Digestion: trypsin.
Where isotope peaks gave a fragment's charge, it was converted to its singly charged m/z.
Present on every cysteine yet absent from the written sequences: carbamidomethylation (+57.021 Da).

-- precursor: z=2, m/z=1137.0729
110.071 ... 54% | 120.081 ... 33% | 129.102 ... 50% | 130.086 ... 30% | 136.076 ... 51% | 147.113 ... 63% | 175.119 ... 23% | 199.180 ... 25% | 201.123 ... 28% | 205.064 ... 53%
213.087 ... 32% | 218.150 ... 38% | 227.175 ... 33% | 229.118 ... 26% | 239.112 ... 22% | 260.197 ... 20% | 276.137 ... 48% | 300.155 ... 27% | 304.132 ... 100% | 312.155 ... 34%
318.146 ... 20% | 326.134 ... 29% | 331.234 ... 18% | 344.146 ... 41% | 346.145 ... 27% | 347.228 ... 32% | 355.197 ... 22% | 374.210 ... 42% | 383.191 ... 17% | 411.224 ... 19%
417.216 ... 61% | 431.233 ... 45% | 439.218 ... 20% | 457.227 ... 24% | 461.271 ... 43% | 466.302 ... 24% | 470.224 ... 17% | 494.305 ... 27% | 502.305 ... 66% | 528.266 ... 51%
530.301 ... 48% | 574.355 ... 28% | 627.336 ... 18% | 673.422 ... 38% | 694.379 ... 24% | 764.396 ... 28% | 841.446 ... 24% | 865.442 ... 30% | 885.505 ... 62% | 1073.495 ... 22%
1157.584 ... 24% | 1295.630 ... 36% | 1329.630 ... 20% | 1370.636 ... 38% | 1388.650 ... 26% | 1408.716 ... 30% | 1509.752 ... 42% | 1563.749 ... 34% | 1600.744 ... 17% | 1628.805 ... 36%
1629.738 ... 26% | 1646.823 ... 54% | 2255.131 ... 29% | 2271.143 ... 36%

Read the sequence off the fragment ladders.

Precursor neutral mass is 2272.131 Da (m/z 1137.0729, charge state 2+).

y series | from C-terminus | start H2O + H+ (19.018):
y1 147.113: +128.095 = K
y2 260.197: +113.084 = L/I
y3 347.228: +87.031 = S
y4 461.271: +114.043 = N
y5 574.355: +113.084 = L/I
y6 673.422: +99.067 = V
y8 885.505: +212.083 = a mass that would fit D + P
y ion 1295.630: +410.125 = a stretch of undetermined residues
y ion 1408.716: +113.086 = L/I
y ion 1509.752: +101.036 = T
y ion 1646.823: +137.071 = H
Whole peptide (MH+) minus the last y ion: 626.32 = a stretch of undetermined residues

Stepping through the b ions from the N-terminus, beginning from a proton (1.007):
b2 229.118: +228.111 = a mass that would fit D + L/I, or E + V, or M + P
b3 344.146: +115.028 = D
b4 457.227: +113.081 = L/I
b5 528.266: +71.039 = A
b6 627.336: +99.070 = V
b7 764.396: +137.060 = H
b8 865.442: +101.046 = T
b ion 1388.650: +523.208 = a stretch of undetermined residues
b ion 1600.744: +212.094 = a mass that would fit D + P

So far the sequence reads {228.111}DLAVHTL{410.125}{212.094}VLNSLK, with masses in place of the unread parts. I and L are not distinguished.

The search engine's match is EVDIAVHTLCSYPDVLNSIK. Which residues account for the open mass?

228.111: EV, 228.111 by calculation
410.125: C[Carbamidomethyl]SY, 410.126 by calculation
212.094: PD, 212.080 by calculation
Peptide mass: 2272.141 Da (calculated).

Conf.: high, 99%
Peak annotations:
147.113 → y1
885.505 → y8
110.071 → imm. H
1646.823 → y14
528.266 → b5
136.076 → imm. Y
129.102 → y1-H2O
461.271 → y4
1509.752 → y13
344.146 → b3
1370.636 → b12-H2O
673.422 → y6
1295.630 → y11
1628.805 → y14-H2O
312.155 → internal PDV
347.228 → y3
213.087 → internal PD
1408.716 → y12
865.442 → b8
130.086 → y1-NH3
326.134 → b3-H2O
201.123 → a2
574.355 → y5
764.396 → b7
300.155 → internal DIA
229.118 → b2
1388.650 → b12
457.227 → b4
239.112 → internal HT
439.218 → b4-H2O
260.197 → y2
627.336 → b6
1600.744 → b14